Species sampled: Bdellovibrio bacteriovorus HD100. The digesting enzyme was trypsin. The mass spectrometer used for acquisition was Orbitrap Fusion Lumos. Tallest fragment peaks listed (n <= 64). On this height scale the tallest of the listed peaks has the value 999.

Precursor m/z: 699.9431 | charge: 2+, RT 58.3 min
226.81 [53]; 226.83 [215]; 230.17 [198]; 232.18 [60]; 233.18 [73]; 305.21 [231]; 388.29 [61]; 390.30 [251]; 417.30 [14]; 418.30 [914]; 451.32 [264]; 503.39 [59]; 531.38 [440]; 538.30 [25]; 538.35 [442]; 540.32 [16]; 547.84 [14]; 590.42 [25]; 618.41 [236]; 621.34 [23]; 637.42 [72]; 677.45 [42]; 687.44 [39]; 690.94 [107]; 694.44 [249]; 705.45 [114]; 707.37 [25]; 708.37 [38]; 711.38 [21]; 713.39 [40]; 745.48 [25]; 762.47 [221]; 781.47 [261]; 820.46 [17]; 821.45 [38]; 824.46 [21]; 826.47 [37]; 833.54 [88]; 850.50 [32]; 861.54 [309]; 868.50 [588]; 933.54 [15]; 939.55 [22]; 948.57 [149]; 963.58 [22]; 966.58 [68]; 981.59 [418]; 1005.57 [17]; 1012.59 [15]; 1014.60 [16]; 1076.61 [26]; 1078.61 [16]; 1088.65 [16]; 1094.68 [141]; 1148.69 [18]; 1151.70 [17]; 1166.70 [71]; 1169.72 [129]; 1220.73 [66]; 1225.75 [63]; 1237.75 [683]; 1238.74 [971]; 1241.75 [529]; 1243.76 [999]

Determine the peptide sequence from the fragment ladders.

The precursor's neutral mass is 1397.872 Da, given m/z 699.9431 and charge 2+.

The y-ion series, read from the C-terminus, with a start of 19.018 (water plus a proton):
y1 451.32: +432.30 = K(+304.21)
y2 538.35: +87.03 = S
y3 637.42: +99.07 = V
y4 694.44: +57.02 = G
y5 781.47: +87.03 = S
y6 868.50: +87.03 = S
y7 981.59: +113.09 = L/I
Taking the last y ion from MH+ leaves 417.29 = L/I with the terminal +304.21

b series (read from the N-terminus; start 1.007, a proton):
b1 418.30: +417.29 = L/I with the terminal +304.21
b2 531.38: +113.08 = L/I
b3 618.41: +87.03 = S
b4 705.45: +87.04 = S
b5 762.47: +57.02 = G
b6 861.54: +99.07 = V
b7 948.57: +87.03 = S
The last b ion falls 432.30 short of MH+ minus water, which corresponds to K(+304.21)

The matching peptide is (tmtpro)-LISSGVSK(tmtpro); 1397.874 Da is its calculated mass. Note that the steps do not separate L from I.

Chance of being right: 99%
Assigned peaks: 305.21 [tag ion], 390.30 [a1], 418.30 [b1], 451.32 [y1], 503.39 [a2], 531.38 [b2], 538.35 [y2], 590.42 [a3], 618.41 [b3], 637.42 [y3], 677.45 [a4], 687.44 [b4-H2O], 690.94 [prec-H2O++], 694.44 [y4], 705.45 [b4], 762.47 [b5], 781.47 [y5], 833.54 [a6], 850.50 [y6-H2O], 861.54 [b6], 868.50 [y6], 948.57 [b7], 963.58 [y7-H2O], 981.59 [y7]